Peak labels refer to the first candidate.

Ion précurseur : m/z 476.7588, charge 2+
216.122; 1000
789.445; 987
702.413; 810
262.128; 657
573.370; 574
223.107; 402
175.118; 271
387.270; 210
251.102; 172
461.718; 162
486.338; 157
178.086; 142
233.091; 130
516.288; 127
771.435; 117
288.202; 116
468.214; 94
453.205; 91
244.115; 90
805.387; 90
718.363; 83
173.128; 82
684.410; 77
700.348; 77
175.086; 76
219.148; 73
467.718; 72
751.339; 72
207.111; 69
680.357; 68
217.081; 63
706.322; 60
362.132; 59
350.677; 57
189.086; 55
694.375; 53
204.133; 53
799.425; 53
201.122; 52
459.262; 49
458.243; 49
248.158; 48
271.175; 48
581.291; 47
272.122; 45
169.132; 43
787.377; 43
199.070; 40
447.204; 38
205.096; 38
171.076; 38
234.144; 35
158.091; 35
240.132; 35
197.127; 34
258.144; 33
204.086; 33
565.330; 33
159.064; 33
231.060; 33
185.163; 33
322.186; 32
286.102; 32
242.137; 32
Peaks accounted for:
- y1, 175.118
- y2, 288.202
- y3, 387.270
- y4, 486.338
- y5, 573.370
- y6, 702.413
- y7, 789.445
- b2, 251.102
- y1-NH3, 158.091
- y2-NH3, 271.175
- y7-H2O, 771.435
- b2-H2O, 233.091
- b3-H2O, 362.132
- a2, 223.107
- int SE-CO, 189.086
- int SE-H2O, 199.070
- int SE, 217.081
Best candidate: YSESVVIR
Conf.: almost certain, 99%
PTMs: none
Calculated mass: 951.5025 Da
Bonds covered: 7 of 7
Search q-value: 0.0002
Order not shown by the fragments: none

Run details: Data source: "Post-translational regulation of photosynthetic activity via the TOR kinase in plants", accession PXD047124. Sample species: Nicotiana benthamiana. The sample: material: leaf; treatment: biotin labelling; time: 30 min; extract: streptavidin enrichment of biotinylated proteins. Cleavage enzyme: trypsin. Instrument: Q Exactive (fragmentation by HCD).